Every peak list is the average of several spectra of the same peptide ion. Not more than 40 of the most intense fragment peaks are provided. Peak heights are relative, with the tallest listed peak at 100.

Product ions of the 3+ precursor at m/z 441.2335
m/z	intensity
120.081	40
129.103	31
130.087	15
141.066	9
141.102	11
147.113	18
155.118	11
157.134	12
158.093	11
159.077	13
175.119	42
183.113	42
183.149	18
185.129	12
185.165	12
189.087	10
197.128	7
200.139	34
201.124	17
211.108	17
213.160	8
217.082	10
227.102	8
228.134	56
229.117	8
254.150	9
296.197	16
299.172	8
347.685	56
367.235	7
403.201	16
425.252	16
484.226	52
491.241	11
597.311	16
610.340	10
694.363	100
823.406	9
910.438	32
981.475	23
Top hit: INLASEPIGHDR (very strong)
Chemical formula: C56H92N18O19
Intensity explained: 65%
Protein: Aconitate hydratase A (acnA, P25516)
Location: 566-577
Species: Escherichia coli
Residues whose order the peaks leave open: I1-N2, G9-D11
Peak identities: y6 = 694.36 | b2 = 228.13 | y6++ = 347.69 | y4 = 484.23 | y1 = 175.12 | a2 = 200.14 | y8 = 910.44 | y9 = 981.48 | b2-NH3 = 211.11 | y7-H2O++ = 403.20 | y5 = 597.31 | int(AS) = 159.08 | int(LA-CO) = 157.13 | int(LA) = 185.13 | y1-NH3 = 158.09 | y9++ = 491.24 | int(SE) = 217.08 | int(SE-CO) = 189.09 | int(AS-H2O) = 141.07 | y7 = 823.41 | int(NLA) = 299.17 | int(EP) = 227.10

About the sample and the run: Sampled organism(s): Escherichia coli. Precursor fragmentation: HCD.